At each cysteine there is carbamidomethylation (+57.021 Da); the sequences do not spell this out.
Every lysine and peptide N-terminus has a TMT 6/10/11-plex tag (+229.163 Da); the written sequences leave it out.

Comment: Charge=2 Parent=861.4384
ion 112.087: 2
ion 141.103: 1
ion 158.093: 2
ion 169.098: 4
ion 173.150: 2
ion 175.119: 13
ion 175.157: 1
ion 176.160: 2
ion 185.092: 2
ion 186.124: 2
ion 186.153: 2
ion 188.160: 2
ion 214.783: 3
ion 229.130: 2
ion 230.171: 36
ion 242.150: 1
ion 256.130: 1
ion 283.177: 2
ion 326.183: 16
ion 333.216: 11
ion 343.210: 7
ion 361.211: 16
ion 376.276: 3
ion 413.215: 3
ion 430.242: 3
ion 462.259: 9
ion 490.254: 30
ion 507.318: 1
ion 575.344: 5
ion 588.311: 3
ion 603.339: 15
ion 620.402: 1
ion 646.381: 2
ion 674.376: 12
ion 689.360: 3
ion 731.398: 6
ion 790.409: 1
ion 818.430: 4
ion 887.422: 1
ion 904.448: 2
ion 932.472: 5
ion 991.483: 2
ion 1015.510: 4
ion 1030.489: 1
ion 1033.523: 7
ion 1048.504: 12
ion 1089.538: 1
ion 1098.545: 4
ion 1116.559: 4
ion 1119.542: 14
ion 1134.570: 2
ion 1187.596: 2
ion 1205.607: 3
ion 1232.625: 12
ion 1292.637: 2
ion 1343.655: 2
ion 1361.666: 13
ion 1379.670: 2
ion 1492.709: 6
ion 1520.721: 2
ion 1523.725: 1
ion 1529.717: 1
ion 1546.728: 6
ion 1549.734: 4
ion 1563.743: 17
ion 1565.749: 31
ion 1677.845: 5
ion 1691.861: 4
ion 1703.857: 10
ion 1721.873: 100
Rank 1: MELAGSNTTASSPAR
Conf.: very strong
Elemental formula: C67[13C]4H121N20[15N]O26S; Mass error: +0.3 ppm; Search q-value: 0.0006; Protein match: Bromodomain adjacent to zinc finger domain protein 2A (BAZ2A, Q9UIF9); Organism: Homo sapiens; Observed mass: 1720.862 Da; Order not shown by the fragments: P13-A14
Labelled peaks: 175.119 y1 +R; 343.210 y3 +PA; 430.242 y4 +S; 588.311 y6 +AS; 689.360 y7 +T; 790.409 y8 +T; 904.448 y9 +N; 991.483 y10 +S; 1048.504 y11 +G; 1119.542 y12 +A; 1232.625 y13 +L; 1361.666 y14 +E; 361.211 b1 +M; 490.254 b2 +E; 603.339 b3 +L; 674.376 b4 +A; 731.398 b5 +G; 818.430 b6 +S; 932.472 b7 +N; 1033.523 b8 +T; 1134.570 b9 +T; 1205.607 b10 +A; 1292.637 b11 +S; 1379.670 b12 +S; 158.093 y1-NH3; 229.130 y2-NH3; 326.183 y3-NH3; 413.215 y4-NH3; 887.422 y9-NH3; 1030.489 y11-H2O; 1343.655 y14-H2O; 1015.510 b8-H2O; 1116.559 b9-H2O; 1187.596 b10-H2O; 333.216 a1; 462.259 a2; 575.344 a3; 646.381 a4; 1721.873 prec; 141.103 internal PA-CO; 169.098 internal PA; 185.092 internal SP; 242.150 internal LAG; 256.130 internal SPA; 112.087 immonium R-NH3; 230.171 cleaved tag

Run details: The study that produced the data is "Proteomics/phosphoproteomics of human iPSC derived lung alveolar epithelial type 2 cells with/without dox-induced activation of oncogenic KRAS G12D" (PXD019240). The sample originates from Homo sapiens. The sample: strain: iPSC line with NKX2-1 GFP and SFTPC tdTomato reporters; material: iPSC-derived alveolar epithelial type 2 cells; genotype: doxycycline-inducible KRAS G12D in AAVS1; extract: whole proteome; tmt mix: doxycycline vs vehicle. The digest was prepared with trypsin. The instrument was Q Exactive HF-X. Fragment peaks have been charge-reduced to 1+ wherever their charge could be determined.